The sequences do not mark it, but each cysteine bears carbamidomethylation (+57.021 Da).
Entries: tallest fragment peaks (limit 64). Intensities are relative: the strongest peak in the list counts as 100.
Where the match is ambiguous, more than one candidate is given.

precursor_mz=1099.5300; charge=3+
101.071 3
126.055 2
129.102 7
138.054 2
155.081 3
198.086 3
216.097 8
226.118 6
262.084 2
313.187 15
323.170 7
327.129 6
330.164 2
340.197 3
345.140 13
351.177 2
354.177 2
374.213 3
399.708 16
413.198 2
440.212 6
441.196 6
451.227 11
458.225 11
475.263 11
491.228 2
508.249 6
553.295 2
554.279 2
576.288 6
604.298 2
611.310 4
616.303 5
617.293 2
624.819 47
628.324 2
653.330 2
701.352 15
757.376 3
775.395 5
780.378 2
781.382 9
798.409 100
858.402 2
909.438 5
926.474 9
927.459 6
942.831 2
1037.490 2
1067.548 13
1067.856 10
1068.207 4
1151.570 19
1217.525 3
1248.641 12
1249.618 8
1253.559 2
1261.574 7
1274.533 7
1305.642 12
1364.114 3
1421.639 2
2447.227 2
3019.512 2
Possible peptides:
1. QSEILGFPSKPSTMETEEGPPQQPPETRAQ - strong
Mods: none
Formula: C141H222N38O51S
Share of listed intensity explained: 81%
Bonds covered: 14 of 29
Order not fixed by the main ion series: Q1-S2, L5-G6, P8-E18, P21-Q22, R28-Q30
Identified fragments: 798.409 = y7, 624.819 = y11²⁺, 1151.570 = y10, 399.708 = y7²⁺, 313.187 = internal PSK, 701.352 = y6, 345.140 = b3, 1305.642 = y12, 1248.641 = y11, 475.263 = y4, 458.225 = b4, 451.227 = internal PPQQ, 926.474 = y8, 781.382 = y7-NH3, 216.097 = b2, 1261.574 = y23²⁺, 323.170 = internal PPQ, 327.129 = b3-H2O, 441.196 = b4-NH3, 440.212 = b4-H2O, 576.288 = y10²⁺, 226.118 = internal PQ, 775.395 = b7, 616.303 = y11-NH3²⁺, 909.438 = y8-NH3, 611.310 = b6-NH3, 155.081 = internal GP, 101.071 = a1, 757.376 = b7-H2O, 198.086 = b2-H2O, 374.213 = y3, 354.177 = internal PQQ, 653.330 = y12²⁺, 330.164 = internal SEI, 553.295 = b5-H2O, 1037.490 = y9-NH3, 628.324 = b6, 858.402 = b16-H2O²⁺, 351.177 = y6²⁺, 554.279 = b5-NH3, 604.298 = y5

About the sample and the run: The sample under study is from Homo sapiens. Sample details: material: ejaculated spermatozoa. Fragmentation | HCD.